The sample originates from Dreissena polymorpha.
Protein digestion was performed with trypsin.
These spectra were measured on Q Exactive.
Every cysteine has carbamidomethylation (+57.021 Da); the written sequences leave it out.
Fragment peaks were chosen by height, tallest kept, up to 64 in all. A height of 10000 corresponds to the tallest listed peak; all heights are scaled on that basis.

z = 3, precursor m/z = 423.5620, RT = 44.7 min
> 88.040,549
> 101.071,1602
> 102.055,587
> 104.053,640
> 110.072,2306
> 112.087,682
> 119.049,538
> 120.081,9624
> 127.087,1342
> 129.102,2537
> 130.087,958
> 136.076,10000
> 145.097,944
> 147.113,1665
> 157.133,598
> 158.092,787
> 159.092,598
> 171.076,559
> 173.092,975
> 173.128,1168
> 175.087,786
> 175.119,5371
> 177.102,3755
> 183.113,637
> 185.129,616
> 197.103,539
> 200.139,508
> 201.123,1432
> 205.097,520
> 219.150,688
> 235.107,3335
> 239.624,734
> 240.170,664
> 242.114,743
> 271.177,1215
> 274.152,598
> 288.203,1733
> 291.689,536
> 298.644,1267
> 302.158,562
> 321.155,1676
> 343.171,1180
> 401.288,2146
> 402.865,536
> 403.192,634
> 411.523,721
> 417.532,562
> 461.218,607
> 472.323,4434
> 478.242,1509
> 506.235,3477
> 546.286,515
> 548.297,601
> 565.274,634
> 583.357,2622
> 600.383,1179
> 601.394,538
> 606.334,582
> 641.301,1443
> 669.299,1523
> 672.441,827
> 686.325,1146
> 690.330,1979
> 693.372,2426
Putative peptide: GREYYQALLR (confidence 0.99)
Modified residues: none | Molecular formula: C57H89N17O16 | Calculated mass: 1267.6673 Da | Error: -2.5 ppm | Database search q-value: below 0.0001 | Protein: Uncharacterized protein (DPMN_162629, A0A9D4ERV6) | Taxon: Dreissena polymorpha | Neutral mass: 1267.664 Da | Stretches of unproven order: R2-E3
Marked peaks: 175.119 = y1 | 288.203 = y2 | 401.288 = y3 | 472.323 = y4 | 600.383 = y5 | 606.334 = y9^2+ | 343.171 = b3 | 506.235 = b4 | 669.299 = b5 | 158.092 = y1-NH3 | 271.177 = y2-NH3 | 583.357 = y5-NH3 | 197.103 = b2-NH3 | 478.242 = a4 | 641.301 = a5 | 101.071 = imm Q | 102.055 = imm E | 112.087 = imm R-NH3 | 136.076 = imm Y